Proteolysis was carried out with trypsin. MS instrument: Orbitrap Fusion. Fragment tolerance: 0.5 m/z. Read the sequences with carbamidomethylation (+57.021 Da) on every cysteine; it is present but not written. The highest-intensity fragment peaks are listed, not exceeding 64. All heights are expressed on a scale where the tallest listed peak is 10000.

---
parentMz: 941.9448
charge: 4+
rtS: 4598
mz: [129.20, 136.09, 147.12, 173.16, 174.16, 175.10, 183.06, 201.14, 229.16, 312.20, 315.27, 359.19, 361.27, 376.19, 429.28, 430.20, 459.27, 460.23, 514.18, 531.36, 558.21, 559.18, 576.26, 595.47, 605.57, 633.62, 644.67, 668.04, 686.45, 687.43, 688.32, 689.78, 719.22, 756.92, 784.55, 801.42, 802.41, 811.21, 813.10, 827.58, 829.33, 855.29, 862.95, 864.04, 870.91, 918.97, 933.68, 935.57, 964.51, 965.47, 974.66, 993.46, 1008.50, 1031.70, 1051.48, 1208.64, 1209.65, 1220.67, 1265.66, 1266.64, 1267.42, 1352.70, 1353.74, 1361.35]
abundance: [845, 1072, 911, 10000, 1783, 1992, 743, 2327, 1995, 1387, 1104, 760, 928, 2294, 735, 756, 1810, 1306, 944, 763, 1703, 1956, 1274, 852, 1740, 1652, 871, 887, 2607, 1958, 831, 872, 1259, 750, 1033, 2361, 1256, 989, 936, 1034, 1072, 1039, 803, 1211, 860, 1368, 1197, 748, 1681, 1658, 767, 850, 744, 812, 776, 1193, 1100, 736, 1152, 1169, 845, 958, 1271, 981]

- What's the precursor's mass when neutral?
  It comes to 3763.750 Da, via (m/z − 1.00728) × 4.

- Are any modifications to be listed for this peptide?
  Negative.

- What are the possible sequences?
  {"TVNNFVGLAQGTKDYSTENASGGTSGPFYDGAVFHR": "99%"}

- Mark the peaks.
  136.09 immonium Y | 173.16 a2 | 175.10 y1 | 183.06 b2-H2O | 201.14 b2 | 312.20 y2 | 315.27 b3 or y5^2+ | 429.28 b4 | 459.27 y3 | 558.21 y4 or b5-H2O | 576.26 b5 | 633.62 y11^2+ | 686.45 y6 | 784.55 y15^2+ | 801.42 y7 | 802.41 y7 isotope | 855.29 y24^3+ | 964.51 y8 | 1208.64 y10 | 1209.65 y10 isotope | 1265.66 y11 | 1352.70 y12 | 1361.35 y26^2+

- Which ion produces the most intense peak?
  m/z 173.16 represents a2, namely the first 2 residues (TV), charge 1+, minus CO.